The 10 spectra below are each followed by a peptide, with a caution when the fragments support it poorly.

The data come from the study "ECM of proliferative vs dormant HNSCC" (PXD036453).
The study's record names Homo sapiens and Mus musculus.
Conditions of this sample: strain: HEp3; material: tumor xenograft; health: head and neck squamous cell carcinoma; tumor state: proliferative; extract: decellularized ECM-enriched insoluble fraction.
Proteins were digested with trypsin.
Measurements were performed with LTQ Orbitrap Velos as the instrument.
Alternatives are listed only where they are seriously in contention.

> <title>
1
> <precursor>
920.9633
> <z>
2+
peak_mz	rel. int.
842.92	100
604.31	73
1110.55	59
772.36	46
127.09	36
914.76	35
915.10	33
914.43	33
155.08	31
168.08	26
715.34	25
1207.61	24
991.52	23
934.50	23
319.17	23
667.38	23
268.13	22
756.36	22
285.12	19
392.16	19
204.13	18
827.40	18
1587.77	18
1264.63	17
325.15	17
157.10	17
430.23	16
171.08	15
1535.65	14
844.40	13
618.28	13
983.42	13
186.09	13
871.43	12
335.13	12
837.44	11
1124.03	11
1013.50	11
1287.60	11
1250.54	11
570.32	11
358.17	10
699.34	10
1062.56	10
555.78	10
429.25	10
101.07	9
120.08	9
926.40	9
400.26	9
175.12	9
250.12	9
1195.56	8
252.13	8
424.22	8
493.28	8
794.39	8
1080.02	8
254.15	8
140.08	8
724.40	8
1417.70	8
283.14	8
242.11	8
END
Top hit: VGPP[+15.9949]GPSGNAGPP[+15.9949]GPP[+15.9949]GPVGK
Conf.: 70%
Annotation: {"y19^2+": 842.92, "y11": 991.52, "y10": 934.50, "y7": 667.38, "int. GPP[+15.9949]": 268.13, "y2": 204.13, "y18": 1587.77, "int. GPP[+15.9949]G": 325.15, "b2": 157.10, "y20^2+": 871.43, "y9": 837.44, "y6": 570.32, "y12": 1062.56, "y4": 400.26, "b5": 424.22, "y18^2+": 794.39, "b3": 254.15, "y8": 724.40, "y16": 1417.70, "int. GPS": 242.11}

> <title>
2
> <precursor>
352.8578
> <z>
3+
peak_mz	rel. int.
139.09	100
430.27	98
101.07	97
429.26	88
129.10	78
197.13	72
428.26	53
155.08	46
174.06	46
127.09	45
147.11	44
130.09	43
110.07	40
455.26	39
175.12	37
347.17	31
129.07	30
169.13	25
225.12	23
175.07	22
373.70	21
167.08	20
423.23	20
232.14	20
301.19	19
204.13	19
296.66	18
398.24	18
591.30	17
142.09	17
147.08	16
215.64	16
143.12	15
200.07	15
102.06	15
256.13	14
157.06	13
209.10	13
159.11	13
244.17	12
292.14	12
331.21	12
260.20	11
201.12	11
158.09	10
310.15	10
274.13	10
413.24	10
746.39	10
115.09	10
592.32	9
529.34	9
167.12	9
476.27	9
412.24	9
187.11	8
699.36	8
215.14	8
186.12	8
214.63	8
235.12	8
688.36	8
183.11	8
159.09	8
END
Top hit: [+57.0215]-GPVGPHGPPGK
Conf.: 70%
Annotation: {"y1-H2O": 129.10, "y1": 147.11, "y1-NH3": 130.09, "imm. H": 110.07, "y5": 455.26, "y8^2+": 373.70, "y9^2+": 423.23, "y3": 301.19, "y2": 204.13, "y6^2+": 296.66, "y4": 398.24, "y8": 746.39, "y6": 592.32, "y2-NH3": 187.11, "y2-H2O": 186.12}

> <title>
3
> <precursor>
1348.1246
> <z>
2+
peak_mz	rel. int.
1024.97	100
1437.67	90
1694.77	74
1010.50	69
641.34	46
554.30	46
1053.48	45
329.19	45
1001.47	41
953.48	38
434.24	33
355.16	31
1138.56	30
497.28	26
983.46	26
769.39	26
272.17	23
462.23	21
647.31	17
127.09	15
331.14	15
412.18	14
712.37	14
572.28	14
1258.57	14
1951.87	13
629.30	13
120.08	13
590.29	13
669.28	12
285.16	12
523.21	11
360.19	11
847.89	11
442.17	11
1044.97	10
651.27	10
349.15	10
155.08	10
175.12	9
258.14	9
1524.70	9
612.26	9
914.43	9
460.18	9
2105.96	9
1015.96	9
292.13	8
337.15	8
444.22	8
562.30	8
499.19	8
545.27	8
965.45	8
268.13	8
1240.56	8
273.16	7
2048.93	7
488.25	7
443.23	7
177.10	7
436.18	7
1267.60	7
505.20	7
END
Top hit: GFSGLQGPP[+15.9949]GSP[+15.9949]GSP[+15.9949]GEQGPSGASGPAGPR
Conf.: 70%
Annotation: {"y23^2+": 1024.97, "y16": 1437.67, "y19": 1694.77, "y12": 1010.50, "y7": 641.34, "y6": 554.30, "y24^2+": 1053.48, "y3": 329.19, "b11": 1001.47, "y11": 953.48, "a5": 434.24, "int. PP[+15.9949]GS": 355.16, "y13": 1138.56, "y5": 497.28, "b11-H2O": 983.46, "y9": 769.39, "y2": 272.17, "b5": 462.23, "b7": 647.31, "int. GP-CO": 127.09, "b4-H2O": 331.14, "int. EQGP": 412.18, "y8": 712.37, "b6-H2O": 572.28, "b14": 1258.57, "y22": 1951.87, "b7-H2O": 629.30, "imm. F": 120.08, "b6": 590.29, "y19^2+": 847.89, "y24-NH3^2+": 1044.97, "b4": 349.15, "int. GP": 155.08, "y1": 175.12, "int. SGL": 258.14, "y17": 1524.70, "b10": 914.43, "y24": 2105.96, "y23-H2O^2+": 1015.96, "b3": 292.13, "b5-H2O": 444.22, "a6": 562.30, "int. GPP[+15.9949]": 268.13, "b14-H2O": 1240.56, "y23": 2048.93, "a2": 177.10, "y14": 1267.60}

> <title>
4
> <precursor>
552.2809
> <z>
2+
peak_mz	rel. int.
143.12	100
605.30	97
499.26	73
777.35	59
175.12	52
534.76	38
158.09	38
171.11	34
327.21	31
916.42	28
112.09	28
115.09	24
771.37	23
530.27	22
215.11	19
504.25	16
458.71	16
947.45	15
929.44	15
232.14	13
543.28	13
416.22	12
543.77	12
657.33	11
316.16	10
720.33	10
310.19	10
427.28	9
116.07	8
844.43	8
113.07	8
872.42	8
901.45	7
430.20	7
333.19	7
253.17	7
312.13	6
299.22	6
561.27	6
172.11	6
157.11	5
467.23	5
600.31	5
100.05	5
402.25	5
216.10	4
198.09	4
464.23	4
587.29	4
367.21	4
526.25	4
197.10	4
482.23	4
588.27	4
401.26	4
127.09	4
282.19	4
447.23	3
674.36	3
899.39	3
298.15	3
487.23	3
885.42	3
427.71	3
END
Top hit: GLRGDTGNTGR
Conf.: 99%
Molecular formula: C42H74N18O17; Monoisotopic mass: 1102.5479 Da; Intensity explained: 80%; Backbone bonds with an ion: 9 of 10; Protein match: Collagen alpha-2(I) chain (Col1a2, Q01149); Peptide ends: one end was not made by the enzyme; Order taken from the database: G1-L2
Annotation: {"a2": 143.12, "y6": 605.30, "b5": 499.26, "y8": 777.35, "y1": 175.12, "y1-NH3": 158.09, "b2": 171.11, "b3": 327.21, "y9-NH3": 916.42, "imm. R-NH3": 112.09, "b8": 771.37, "y2-NH3": 215.11, "y5": 504.25, "y9-NH3^2+": 458.71, "b10": 929.44, "y2": 232.14, "precursor-H2O^2+": 543.28, "precursor-NH3^2+": 543.77, "b7": 657.33, "y3-NH3": 316.16, "y7": 720.33, "b3-NH3": 310.19, "a9": 844.43, "b9": 872.42, "a10": 901.45, "y4-NH3": 430.20, "y3": 333.19, "a3": 299.22, "y1-H2O": 157.11, "y9^2+": 467.23, "b6": 600.31, "int. NT": 216.10, "int. NT-H2O": 198.09, "y6-H2O": 587.29, "b4-NH3": 367.21, "b5-NH3": 482.23, "y6-NH3": 588.27, "y4": 447.23, "y5-NH3": 487.23, "b9-H2O^2+": 427.71}

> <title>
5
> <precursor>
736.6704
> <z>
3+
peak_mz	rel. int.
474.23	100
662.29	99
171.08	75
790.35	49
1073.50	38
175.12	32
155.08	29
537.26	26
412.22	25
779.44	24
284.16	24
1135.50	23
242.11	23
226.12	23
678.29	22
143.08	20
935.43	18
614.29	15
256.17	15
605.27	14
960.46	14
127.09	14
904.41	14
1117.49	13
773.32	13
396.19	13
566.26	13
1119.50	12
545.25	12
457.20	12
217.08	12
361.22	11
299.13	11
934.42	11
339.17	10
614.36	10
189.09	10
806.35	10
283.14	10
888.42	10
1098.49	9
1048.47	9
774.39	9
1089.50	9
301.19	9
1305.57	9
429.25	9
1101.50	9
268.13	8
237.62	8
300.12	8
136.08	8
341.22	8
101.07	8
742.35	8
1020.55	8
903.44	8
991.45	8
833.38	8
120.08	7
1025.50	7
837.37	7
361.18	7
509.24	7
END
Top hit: GPAGP[+15.9949]P[+15.9949]GPP[+15.9949]GASGSP[+15.9949]GLQGMP[+15.9949]GER
Conf.: 35%
Competing matches: GP[+15.9949]AGPP[+15.9949]GPP[+15.9949]GASGSP[+15.9949]GLQGMP[+15.9949]GER (prob. 30%)
Too few site-determining ions to place the modification firmly.
Annotation (first sequence): {"y4": 474.23, "y6": 662.29, "int. GP[+15.9949]": 171.08, "y7": 790.35, "y10": 1073.50, "y1": 175.12, "b2": 155.08, "y10^2+": 537.26, "int. P[+15.9949]GLQ": 412.22, "int. P[+15.9949]GL": 284.16, "b14": 1135.50, "int. AGP[+15.9949]": 242.11, "b3": 226.12, "int. GP[+15.9949]-CO": 143.08, "y5": 605.27, "y9": 960.46, "a2": 127.09, "b11": 904.41, "b14-H2O": 1117.49, "y7-NH3": 773.32, "b5": 396.19, "b7": 566.26, "y4-NH3": 457.20, "int. PAGP[+15.9949]": 339.17, "b4": 283.14, "b13": 1048.47, "b16": 1305.57, "int. P[+15.9949]GP": 268.13, "y4^2+": 237.62, "int. P[+15.9949]GE": 300.12, "imm. Q": 101.07, "y8": 903.44, "b12": 991.45, "b10": 833.38, "y3": 361.18, "b6": 509.24}

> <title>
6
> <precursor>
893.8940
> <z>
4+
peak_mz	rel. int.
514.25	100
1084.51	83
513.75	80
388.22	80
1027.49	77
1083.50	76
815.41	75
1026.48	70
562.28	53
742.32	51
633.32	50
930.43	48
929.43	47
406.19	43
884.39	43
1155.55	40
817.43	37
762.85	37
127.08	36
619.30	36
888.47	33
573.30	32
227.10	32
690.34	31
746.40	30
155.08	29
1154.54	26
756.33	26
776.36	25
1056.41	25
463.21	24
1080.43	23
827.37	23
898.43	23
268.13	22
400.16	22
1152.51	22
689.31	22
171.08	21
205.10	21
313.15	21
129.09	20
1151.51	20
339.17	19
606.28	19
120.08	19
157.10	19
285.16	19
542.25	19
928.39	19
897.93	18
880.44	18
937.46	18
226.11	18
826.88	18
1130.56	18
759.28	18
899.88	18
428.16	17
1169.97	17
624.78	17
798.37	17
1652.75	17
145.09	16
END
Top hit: unknown

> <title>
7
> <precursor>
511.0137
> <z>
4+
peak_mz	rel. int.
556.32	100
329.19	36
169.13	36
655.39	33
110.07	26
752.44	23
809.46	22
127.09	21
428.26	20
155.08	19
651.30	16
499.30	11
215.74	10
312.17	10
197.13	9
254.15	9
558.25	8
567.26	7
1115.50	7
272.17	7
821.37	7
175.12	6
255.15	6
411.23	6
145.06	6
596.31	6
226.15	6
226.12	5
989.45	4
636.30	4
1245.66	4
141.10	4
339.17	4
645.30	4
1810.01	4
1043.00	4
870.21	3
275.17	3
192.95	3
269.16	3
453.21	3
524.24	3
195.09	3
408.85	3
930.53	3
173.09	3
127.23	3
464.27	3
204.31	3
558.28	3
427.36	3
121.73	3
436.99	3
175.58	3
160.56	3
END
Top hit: HGNRGEP[+15.9949]GPAGSVGPVGAVGPR
Conf.: 75%
Annotation: {"y6": 556.32, "y3": 329.19, "int. PV-CO": 169.13, "y7": 655.39, "imm. H": 110.07, "y8": 752.44, "y9": 809.46, "int. GP-CO": 127.09, "y4": 428.26, "int. GP": 155.08, "b6": 651.30, "y5": 499.30, "y3-NH3": 312.17, "int. PV": 197.13, "int. VGP": 254.15, "b12-H2O^2+": 558.25, "b12^2+": 567.26, "b12-H2O": 1115.50, "y2": 272.17, "b8": 821.37, "y1": 175.12, "y2-NH3": 255.15, "y4-NH3": 411.23, "int. GS": 145.06, "int. GPA": 226.12, "b10": 989.45, "b14-H2O^2+": 636.30, "int. P[+15.9949]GPA": 339.17, "b14^2+": 645.30, "b2": 195.09}

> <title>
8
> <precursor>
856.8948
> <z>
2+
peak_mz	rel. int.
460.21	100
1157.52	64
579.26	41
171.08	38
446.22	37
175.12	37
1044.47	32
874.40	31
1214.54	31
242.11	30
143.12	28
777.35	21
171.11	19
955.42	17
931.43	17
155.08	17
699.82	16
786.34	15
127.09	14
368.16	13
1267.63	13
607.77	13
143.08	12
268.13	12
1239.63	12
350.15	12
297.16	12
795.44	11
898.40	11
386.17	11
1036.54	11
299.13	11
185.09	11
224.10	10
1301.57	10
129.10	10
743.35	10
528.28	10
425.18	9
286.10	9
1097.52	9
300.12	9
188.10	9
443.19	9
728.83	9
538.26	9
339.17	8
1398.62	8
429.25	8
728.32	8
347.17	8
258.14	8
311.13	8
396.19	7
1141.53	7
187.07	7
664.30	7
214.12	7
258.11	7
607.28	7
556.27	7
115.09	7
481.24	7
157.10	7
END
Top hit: GISGPSGP[+15.9949]P[+15.9949]GPP[+15.9949]GFP[+15.9949]GDR
Conf.: 90%
Molecular formula: C73H109N21O27; Monoisotopic mass: 1711.7802 Da; Intensity explained: 73%; Backbone bonds with an ion: 15 of 17; Protein match: Collagen type V alpha 3 chain (Col5a3, Q9JLI2); Order taken from the database: G1-I2, G16-D17
Annotation: {"y4": 460.21, "y11": 1157.52, "y11^2+": 579.26, "int. GP[+15.9949]": 171.08, "y1": 175.12, "y10": 1044.47, "y8": 874.40, "y12": 1214.54, "int. SGP": 242.11, "a2": 143.12, "y7": 777.35, "b2": 171.11, "y9": 931.43, "int. GP": 155.08, "y14^2+": 699.82, "int. GP-CO": 127.09, "y12^2+": 607.77, "int. GP[+15.9949]-CO": 143.08, "int. P[+15.9949]GP": 268.13, "b4-H2O": 297.16, "int. GPSG": 299.13, "int. PS": 185.09, "int. SGP-H2O": 224.10, "y13": 1301.57, "a7": 528.28, "int. P[+15.9949]GD": 286.10, "y4-NH3": 443.19, "y15^2+ iso1": 728.83, "b7-H2O": 538.26, "y14": 1398.62, "y15^2+": 728.32, "y3": 347.17, "b3": 258.14, "y6": 664.30, "int. SGP[+15.9949]": 258.11, "y5": 607.28, "b7": 556.27, "b6-H2O": 481.24, "int. PS-CO": 157.10}

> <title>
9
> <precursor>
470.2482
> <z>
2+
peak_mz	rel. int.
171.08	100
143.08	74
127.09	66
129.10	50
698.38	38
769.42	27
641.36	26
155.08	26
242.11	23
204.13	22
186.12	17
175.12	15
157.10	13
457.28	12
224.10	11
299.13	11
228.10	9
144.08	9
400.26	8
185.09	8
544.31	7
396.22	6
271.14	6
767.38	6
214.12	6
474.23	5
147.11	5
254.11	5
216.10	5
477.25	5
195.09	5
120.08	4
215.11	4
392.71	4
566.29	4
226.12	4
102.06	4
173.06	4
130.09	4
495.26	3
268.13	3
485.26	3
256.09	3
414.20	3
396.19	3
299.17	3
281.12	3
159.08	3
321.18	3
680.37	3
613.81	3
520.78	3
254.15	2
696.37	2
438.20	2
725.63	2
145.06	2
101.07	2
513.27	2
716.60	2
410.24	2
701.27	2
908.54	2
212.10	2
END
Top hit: GP[+15.9949]AGPSGPVGK
Conf.: 75%
Annotation: {"b2": 171.08, "a2": 143.08, "int. GP-CO": 127.09, "y1-H2O": 129.10, "y8": 698.38, "y9": 769.42, "y7": 641.36, "int. GP": 155.08, "b3": 242.11, "y2": 204.13, "y2-H2O": 186.12, "int. VG": 157.10, "y5": 457.28, "b3-H2O": 224.10, "b4": 299.13, "y4": 400.26, "int. P[+15.9949]A": 185.09, "y6": 544.31, "a4": 271.14, "a3": 214.12, "y1": 147.11, "int. AGP": 226.12, "y1-NH3": 130.09, "int. PSGPVG": 495.26, "b5": 396.19, "b4-H2O": 281.12, "y7^2+": 321.18, "y8-H2O": 680.37, "int. GPV": 254.15, "int. SG": 145.06}

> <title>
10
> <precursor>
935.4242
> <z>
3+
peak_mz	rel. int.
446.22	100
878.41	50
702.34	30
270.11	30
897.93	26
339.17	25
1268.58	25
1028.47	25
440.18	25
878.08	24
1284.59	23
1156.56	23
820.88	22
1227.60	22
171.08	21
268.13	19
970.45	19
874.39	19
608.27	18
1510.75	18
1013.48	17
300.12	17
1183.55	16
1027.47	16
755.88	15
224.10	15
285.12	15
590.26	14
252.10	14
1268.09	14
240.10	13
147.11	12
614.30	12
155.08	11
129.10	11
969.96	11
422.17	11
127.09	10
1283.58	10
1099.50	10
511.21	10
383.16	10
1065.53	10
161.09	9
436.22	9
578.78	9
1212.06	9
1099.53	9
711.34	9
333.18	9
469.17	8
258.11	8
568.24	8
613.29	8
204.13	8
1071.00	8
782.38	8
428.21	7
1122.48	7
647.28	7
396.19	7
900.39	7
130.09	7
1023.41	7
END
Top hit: DGPP[+15.9949]GPAGNSGSP[+15.9949]GNP[+15.9949]GIAGPKGDAGQP[+15.9949]GEK
Conf.: 75%
Annotation: {"y4": 446.22, "y29^3+ iso1": 878.41, "y7": 702.34, "b3": 270.11, "y19^2+": 897.93, "int. P[+15.9949]GPA": 339.17, "y28^2+ iso1": 1268.58, "b5": 440.18, "y29^3+": 878.08, "y12": 1156.56, "y13": 1227.60, "int. P[+15.9949]G": 171.08, "int. GPP[+15.9949]": 268.13, "y9": 874.39, "b7": 608.27, "y16": 1510.75, "y22^2+": 1013.48, "int. P[+15.9949]GE": 300.12, "y16^2+": 755.88, "int. P[+15.9949]GN": 285.12, "b7-H2O": 590.26, "b3-H2O": 252.10, "y28^2+": 1268.09, "int. GSP[+15.9949]-H2O": 240.10, "y1": 147.11, "y13^2+": 614.30, "int. GP": 155.08, "y1-H2O": 129.10, "y21^2+": 969.96, "b5-H2O": 422.17, "int. GP-CO": 127.09, "b4": 383.16, "int. PP[+15.9949]GPA": 436.22, "y12^2+": 578.78, "y11": 1099.53, "y3": 333.18, "int. GSP[+15.9949]": 258.11, "y6-H2O": 613.29, "y4-H2O": 428.21, "b8-H2O": 647.28, "int. P[+15.9949]GPAG": 396.19, "y1-NH3": 130.09}